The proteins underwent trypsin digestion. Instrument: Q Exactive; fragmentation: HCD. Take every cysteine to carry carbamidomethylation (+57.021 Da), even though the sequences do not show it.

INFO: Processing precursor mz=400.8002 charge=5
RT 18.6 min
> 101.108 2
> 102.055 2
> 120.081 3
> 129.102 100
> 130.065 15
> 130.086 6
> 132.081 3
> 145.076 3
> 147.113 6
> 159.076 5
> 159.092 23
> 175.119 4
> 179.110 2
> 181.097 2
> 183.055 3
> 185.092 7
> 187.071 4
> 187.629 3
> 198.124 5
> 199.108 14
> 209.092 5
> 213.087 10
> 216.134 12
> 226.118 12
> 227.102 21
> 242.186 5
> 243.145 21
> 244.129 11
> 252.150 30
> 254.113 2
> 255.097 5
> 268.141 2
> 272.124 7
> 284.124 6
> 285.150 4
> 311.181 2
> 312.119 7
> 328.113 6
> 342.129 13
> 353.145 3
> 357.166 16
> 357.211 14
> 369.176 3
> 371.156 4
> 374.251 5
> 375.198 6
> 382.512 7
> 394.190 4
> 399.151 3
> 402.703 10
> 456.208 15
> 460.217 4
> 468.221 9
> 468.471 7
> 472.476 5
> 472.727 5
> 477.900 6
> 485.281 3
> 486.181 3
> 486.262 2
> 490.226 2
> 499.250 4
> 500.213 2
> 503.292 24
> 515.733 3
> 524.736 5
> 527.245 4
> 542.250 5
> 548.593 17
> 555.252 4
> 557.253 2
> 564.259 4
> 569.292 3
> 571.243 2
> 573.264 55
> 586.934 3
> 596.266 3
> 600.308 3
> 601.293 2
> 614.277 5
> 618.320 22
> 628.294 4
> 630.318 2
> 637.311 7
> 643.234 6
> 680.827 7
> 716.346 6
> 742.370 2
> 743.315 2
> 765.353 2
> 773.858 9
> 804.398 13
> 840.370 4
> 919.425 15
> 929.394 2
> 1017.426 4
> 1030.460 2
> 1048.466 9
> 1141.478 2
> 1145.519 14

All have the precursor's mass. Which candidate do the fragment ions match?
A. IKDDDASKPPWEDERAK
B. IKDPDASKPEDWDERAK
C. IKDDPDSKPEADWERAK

B, peptide IKDPDASKPEDWDERAK. How many b and y ions does each candidate match? 11 for A, 27 for B and 16 for C.

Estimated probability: 99%
Peaks accounted for: y1-H2O (129.102), y9²⁺ (573.264), y4²⁺ (252.150), y4 (503.292), imm. W (159.092), y5 (618.320), y4-H2O²⁺ (243.145), int(PE) (227.102), y14³⁺ (548.593), int(KDPD) (456.208), y7 (919.425), b3 (357.211), y9 (1145.519), int(PE-CO) (199.108), int(PED) (342.129), y6 (804.398), int(SK) (216.134), int(KD) (244.129), int(DP) (213.087), y6²⁺ (402.703), y8 (1048.466), y13²⁺ (773.858), int(DP-CO) (185.092), y9³⁺ (382.512), y11²⁺ (680.827), y10²⁺ (637.311), int(PEDWD) (643.234), y1 (147.113), y12³⁺ (477.900), int(DPD) (328.113), y12²⁺ (716.346), y1-NH3 (130.086), int(PDA) (284.124), b2 (242.186), int(AS) (159.076), int(PE-H2O) (209.092), int(SK-H2O) (198.124), y3 (374.251), y8²⁺ (524.736), b5²⁺ (285.150), y6-NH3²⁺ (394.190), int(PDASK) (499.250), int(DA) (187.071), y7²⁺ (460.217), int(PDAS) (371.156), y9-H2O²⁺ (564.259), y5-H2O (600.308), y15³⁺ (586.934), y8-H2O²⁺ (515.733), int(DPDA) (399.151), b5 (569.292), y4-H2O (485.281), y3²⁺ (187.629), y5-NH3 (601.293), imm. E (102.055), b3²⁺ (179.110), imm. K (101.108), y8-H2O (1030.460), y13-NH3²⁺ (765.353), y4-NH3 (486.262)